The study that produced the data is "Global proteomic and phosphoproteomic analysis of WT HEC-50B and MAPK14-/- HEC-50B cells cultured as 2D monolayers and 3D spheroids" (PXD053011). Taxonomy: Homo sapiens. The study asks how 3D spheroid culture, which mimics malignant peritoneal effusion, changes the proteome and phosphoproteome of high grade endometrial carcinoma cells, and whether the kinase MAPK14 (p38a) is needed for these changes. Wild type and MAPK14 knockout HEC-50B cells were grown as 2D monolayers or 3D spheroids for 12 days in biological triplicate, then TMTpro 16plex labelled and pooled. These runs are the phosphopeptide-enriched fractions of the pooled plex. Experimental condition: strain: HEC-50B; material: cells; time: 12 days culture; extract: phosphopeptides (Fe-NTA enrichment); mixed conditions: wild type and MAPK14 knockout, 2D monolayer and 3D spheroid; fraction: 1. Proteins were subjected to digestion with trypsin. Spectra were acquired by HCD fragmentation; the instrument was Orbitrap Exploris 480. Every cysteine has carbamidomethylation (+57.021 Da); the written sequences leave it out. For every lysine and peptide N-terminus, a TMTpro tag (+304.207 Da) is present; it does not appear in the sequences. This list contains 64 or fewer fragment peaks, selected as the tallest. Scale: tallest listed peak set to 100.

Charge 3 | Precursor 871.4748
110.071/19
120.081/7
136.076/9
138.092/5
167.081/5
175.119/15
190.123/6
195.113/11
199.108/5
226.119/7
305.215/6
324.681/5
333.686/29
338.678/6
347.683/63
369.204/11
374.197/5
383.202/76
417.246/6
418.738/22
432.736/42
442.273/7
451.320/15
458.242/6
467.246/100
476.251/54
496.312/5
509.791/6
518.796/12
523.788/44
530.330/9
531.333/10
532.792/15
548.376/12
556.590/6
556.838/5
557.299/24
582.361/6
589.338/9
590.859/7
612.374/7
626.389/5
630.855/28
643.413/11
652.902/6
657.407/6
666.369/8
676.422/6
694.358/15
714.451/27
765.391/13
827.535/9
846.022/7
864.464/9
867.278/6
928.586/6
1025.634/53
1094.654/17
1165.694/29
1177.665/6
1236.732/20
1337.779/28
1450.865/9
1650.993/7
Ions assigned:
175.119,y1
417.246,y3
530.330,y4
643.413,y5
714.451,y6
827.535,y7
928.586,y8
1025.634,y9
442.273,b1
557.299,b2
694.358,b3
347.683,b3^2+
765.391,b4
383.202,b4^2+
864.464,b5
432.736,b5^2+
476.251,b6^2+
532.792,b7^2+
1177.665,b8
589.338,b8^2+
626.389,y5-NH3
1094.654,y10-H3PO4
1165.694,y11-H3PO4
1236.732,y12-H3PO4
1337.779,y13-H3PO4
1450.865,y14-H3PO4
1650.993,y16-H3PO4
338.678,b3-H2O^2+
374.197,b4-H2O^2+
467.246,b6-H2O^2+
523.788,b7-H2O^2+
630.855,b9-H2O^2+
666.369,a3
199.108,internal-PT
496.312,internal-PTIAL
110.071,imm(H)
305.215,cleaved tag
Ranked matches:
  HDHAVSLLTAAS[+79.9663]PTIALLLER (confidence 98%)
Modified residues: phosphorylation on S12
Molecular formula: C107[13C]7H192N29[15N]2O36P
Calculated monoisotopic mass: 2611.4059 Da
Error: -1.3 ppm
Share of listed intensity explained: 77%
Bond coverage: 16 of 20
Protein: Protein scribble homolog (SCRIB, Q14160)
Residues: 928-948
Organism: Homo sapiens
Order not shown by the fragments: T9-S12, L19-E20